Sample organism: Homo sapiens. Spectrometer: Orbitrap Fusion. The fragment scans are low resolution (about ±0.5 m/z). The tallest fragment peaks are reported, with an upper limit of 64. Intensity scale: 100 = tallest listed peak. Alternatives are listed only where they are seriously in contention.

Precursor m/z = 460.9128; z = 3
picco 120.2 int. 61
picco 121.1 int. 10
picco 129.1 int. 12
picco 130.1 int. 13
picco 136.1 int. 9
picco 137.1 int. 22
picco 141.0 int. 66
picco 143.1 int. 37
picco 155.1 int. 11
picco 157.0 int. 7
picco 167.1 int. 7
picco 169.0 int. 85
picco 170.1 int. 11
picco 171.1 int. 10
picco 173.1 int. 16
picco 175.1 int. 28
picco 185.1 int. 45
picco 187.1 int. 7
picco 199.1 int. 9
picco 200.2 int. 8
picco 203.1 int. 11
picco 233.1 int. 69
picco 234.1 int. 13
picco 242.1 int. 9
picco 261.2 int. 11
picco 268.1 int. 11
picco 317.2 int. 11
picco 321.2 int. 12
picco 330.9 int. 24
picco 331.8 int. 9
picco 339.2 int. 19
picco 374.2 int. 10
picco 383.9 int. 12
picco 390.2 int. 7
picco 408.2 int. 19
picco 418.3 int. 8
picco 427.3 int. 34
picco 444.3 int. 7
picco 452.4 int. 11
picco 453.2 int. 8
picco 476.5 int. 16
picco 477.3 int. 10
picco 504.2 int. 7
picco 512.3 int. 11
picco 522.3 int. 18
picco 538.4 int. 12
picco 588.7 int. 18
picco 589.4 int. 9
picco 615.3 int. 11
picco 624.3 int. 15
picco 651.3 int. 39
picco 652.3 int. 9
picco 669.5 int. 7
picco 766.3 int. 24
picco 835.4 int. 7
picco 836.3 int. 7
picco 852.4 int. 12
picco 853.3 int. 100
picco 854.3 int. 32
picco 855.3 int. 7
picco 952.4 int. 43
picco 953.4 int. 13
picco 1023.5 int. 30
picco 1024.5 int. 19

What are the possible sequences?
FLPAVSDENSK(+8.01)R(+10.01) [99%]

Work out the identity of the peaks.
y7 = 853.3; a2 = 233.1; imm. F = 120.2; y1 = 185.1; y8 = 952.4; y5 = 651.3; y7++ = 427.3; y7 M+1 = 854.3; y9 = 1023.5; y6 = 766.3; y3 = 408.2; y9 M+1 = 1024.5; y4 = 522.3; y8 M+1 = 953.4; y6++ = 383.9; y2 = 321.2; y9++ = 512.3; b2 = 261.2; b6 = 615.3; y5 M+1 = 652.3; y7-H2O++ = 418.3; y1-H2O = 167.1; y7-NH3 = 836.3; y4-H2O = 504.2; y3-H2O = 390.2; y7-H2O = 835.4

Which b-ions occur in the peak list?
b2 and b6.

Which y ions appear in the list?
y1, y2, y3, y4, y5, y6, y7, y8 and y9.